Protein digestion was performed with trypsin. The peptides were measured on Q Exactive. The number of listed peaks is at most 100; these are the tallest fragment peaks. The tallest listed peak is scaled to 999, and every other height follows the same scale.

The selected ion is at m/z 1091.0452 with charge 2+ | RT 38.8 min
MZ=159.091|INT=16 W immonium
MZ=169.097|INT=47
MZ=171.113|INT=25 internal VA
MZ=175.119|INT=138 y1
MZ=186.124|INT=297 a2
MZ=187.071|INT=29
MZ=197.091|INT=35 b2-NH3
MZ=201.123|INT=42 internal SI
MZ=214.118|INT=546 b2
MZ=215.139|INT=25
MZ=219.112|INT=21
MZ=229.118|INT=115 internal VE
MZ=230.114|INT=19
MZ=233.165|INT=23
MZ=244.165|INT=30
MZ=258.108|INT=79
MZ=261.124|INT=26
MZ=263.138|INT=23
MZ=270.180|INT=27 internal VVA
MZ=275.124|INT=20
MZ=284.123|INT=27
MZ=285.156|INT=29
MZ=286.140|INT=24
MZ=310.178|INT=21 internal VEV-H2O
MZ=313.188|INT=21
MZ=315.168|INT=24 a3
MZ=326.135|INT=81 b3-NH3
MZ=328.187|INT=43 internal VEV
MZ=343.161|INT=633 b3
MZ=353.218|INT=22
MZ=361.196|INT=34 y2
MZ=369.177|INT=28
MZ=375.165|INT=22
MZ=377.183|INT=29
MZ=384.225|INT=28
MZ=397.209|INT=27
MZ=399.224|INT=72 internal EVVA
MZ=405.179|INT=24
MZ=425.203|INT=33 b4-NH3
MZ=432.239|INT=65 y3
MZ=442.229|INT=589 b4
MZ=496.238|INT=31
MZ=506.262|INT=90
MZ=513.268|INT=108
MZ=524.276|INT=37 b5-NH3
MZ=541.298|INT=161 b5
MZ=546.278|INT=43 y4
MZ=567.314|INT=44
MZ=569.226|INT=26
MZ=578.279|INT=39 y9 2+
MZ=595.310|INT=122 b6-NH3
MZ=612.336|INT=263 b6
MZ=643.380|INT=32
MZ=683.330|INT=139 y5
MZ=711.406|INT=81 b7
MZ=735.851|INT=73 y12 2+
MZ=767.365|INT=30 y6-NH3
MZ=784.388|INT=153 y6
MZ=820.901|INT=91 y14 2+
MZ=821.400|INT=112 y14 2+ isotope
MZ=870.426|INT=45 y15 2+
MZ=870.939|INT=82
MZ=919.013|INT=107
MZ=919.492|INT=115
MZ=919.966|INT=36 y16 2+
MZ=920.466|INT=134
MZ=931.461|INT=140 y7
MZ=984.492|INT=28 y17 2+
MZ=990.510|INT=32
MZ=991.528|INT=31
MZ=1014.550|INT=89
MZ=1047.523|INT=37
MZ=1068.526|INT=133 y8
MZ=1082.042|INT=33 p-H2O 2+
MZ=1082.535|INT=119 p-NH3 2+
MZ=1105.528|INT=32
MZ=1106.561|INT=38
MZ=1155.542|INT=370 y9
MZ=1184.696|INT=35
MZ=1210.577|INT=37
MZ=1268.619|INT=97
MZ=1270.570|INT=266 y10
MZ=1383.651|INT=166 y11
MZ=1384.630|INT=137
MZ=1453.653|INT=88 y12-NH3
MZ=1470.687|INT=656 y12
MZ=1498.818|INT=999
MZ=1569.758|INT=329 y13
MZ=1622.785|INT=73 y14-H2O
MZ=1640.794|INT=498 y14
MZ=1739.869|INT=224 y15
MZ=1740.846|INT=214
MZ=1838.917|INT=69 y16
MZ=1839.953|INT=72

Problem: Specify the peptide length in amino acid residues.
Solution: The peptide is 19 residues long.

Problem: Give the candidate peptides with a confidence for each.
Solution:
1. NVEVVAVSIDSHFTHNAWR - 0.99

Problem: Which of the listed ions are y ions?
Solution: y1, y2, y3, y4, y5, y6, y7, y8, y9, y10, y11, y12, y13, y14, y15, y16 and y17.

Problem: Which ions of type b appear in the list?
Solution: b2, b3, b4, b5, b6 and b7.

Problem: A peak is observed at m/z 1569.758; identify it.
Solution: m/z 1569.758: y13, the last 13 residues (VSIDSHFTHNAWR), charge 1+.

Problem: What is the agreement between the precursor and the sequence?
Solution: A theoretical m/z of 1091.0454 puts the error at -0.2 ppm.